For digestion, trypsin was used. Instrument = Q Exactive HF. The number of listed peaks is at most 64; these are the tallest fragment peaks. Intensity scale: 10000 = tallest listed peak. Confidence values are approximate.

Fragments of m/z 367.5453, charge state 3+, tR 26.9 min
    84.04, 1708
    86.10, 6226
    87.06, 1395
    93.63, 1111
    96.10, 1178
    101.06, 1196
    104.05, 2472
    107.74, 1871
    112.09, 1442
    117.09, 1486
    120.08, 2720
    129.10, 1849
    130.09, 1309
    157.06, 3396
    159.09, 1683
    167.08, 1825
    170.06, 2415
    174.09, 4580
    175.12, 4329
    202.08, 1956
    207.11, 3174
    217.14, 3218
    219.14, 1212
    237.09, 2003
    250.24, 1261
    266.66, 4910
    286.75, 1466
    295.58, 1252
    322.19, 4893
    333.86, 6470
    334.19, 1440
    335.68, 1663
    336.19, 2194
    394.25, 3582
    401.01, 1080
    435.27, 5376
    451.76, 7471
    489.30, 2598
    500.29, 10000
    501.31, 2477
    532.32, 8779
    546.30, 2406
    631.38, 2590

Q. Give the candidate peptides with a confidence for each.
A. TPDRPVIFR [99%]

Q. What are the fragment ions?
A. {"175.12": "y1", "322.19": "y2", "435.27": "y3", "631.38": "y5", "394.25": "y6(2+)", "451.76": "y7(2+)", "500.29": "y8(2+)", "333.86": "y8(3+)", "86.10": "immonium L/I", "112.09": "immonium R-NH3", "120.08": "immonium F"}